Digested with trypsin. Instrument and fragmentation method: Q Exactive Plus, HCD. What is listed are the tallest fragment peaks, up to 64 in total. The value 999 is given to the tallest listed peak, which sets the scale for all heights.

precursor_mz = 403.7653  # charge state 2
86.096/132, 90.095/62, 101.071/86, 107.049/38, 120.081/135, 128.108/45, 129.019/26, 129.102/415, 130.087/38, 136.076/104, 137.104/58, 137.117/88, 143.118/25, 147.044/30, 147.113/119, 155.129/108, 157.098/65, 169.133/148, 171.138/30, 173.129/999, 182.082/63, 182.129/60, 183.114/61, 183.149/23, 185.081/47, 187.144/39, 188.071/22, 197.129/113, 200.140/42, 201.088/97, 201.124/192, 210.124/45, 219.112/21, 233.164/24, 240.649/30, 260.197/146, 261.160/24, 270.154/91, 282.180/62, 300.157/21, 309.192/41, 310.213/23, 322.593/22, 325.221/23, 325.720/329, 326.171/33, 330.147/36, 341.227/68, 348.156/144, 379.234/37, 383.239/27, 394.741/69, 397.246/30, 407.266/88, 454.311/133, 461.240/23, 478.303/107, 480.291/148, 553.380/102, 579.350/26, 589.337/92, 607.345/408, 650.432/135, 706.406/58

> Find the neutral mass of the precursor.
Taking the proton mass 1.00728 off the m/z and then multiplying by 2 gives 805.516 Da.

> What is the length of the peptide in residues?
Number of residues: 8.

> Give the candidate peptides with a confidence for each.
GVPVISVK[Label:13C(6)15N(2)]
Probability: 0.99

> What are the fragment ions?
a2 = 129.10, y6++ = 325.72, y6 = 650.43, y4 = 454.31, imm. L/I = 86.10, y1 = 155.13, y5 = 553.38, y1-H2O = 137.12, y3 = 341.23, b2 = 157.10, PVIS internal = 397.25, PVI internal = 310.21

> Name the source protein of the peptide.
Scaffold attachment factor B1 (SAFB, Q15424), residues 571 to 578.

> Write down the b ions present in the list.
b2.

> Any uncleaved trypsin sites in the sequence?
No.

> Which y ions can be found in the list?
y1, y3, y4, y5 and y6.